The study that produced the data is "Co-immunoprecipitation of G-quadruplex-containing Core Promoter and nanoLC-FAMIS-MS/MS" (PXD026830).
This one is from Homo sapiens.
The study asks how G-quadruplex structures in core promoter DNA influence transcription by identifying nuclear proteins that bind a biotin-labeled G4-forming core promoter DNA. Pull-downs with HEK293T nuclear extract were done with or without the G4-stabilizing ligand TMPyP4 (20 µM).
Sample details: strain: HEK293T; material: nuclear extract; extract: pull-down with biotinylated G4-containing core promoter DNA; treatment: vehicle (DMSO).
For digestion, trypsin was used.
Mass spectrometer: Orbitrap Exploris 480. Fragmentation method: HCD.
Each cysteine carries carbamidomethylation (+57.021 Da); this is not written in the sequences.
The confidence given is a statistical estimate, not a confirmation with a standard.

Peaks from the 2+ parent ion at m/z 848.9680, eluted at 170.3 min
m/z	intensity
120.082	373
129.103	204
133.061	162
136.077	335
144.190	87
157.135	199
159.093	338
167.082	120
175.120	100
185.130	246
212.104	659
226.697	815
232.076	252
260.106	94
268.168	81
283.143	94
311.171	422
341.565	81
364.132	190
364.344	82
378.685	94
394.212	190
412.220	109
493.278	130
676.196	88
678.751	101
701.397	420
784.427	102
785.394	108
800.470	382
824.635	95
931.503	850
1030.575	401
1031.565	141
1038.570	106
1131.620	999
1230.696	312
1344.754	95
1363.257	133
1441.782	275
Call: AIAPNVTVMVGELVGAR
ID confidence: 0.90
PTMs: none
Error: -7.5 ppm
Share of listed intensity explained: 55%
Backbone bonds with an ion: 10 of 16
From protein: Nucleolar protein 58 (NOP58, Q9Y2X3)
Residues: 281-297
Protein's organism: Homo sapiens
Neutral mass: 1695.921 Da
Termini: one end was not made by the enzyme
Stretches of unproven order: A1-I2, G11-A16
Annotated peaks:
a2: 157.135
y1: 175.120
b2: 185.130
int. PN: 212.104
int. APN: 283.143
int. PNV: 311.171
int. PNVT: 412.220
y7: 701.397
y8: 800.470
y9: 931.503
y10: 1030.575
y11: 1131.620
y12: 1230.696
y13: 1344.754
y14: 1441.782